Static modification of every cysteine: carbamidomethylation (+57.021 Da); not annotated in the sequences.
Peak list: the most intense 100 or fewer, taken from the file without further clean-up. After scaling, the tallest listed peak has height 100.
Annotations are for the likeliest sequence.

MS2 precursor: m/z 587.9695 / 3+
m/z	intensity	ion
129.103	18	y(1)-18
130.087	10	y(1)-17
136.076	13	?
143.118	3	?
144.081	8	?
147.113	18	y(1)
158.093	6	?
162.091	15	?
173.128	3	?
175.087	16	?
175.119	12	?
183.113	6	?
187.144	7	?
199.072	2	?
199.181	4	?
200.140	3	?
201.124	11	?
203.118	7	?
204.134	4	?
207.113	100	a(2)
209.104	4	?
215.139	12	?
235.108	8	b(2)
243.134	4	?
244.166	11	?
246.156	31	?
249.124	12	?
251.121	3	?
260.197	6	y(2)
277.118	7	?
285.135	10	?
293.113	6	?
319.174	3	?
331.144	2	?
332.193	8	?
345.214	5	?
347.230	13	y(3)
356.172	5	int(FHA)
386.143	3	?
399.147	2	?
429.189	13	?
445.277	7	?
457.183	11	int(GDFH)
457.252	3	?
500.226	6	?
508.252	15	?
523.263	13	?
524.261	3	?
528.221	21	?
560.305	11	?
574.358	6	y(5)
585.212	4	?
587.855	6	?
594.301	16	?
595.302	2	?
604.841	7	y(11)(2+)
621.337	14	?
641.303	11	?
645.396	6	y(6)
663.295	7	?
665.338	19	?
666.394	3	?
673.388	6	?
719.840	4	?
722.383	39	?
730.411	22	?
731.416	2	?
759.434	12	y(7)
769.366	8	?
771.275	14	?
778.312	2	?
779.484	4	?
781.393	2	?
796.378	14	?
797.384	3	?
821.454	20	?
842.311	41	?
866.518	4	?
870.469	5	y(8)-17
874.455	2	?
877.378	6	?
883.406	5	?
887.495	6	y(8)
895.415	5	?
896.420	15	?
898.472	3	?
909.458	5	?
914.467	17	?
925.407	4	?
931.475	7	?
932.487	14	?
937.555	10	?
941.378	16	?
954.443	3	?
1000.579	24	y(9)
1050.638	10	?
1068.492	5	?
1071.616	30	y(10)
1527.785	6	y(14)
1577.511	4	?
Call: SFGDFHALQNANISIK - very strong, 99%
Elemental formula: C79H120N22O24
Calculated mass: 1760.8846 Da
Error: +1.2 ppm
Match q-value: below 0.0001
Precursor neutral mass: 1760.887 Da
Stretches of unproven order: S1-F2, G3-F5, N12-I13
Probable second peptide in the scan: NM(+15.99)HADADAVVTLFDAR [z=3] - 175.12 [y(1)], 246.16 [y(2)], 399.15 [b(3)], 508.25 [y(4)], 585.21 [b(5)], 621.34 [y(5)], 722.38 [y(6)], 771.28 [b(7)], 821.45 [y(7)], 842.31 [b(8)], 941.38 [b(9)]

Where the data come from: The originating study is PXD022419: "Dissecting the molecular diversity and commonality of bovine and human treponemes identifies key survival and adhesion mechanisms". Conditions of this sample: organism: Treponema phagedenis; material: cell pellet. Proteins were subjected to digestion with trypsin. Measurements were performed with Q Exactive as the instrument.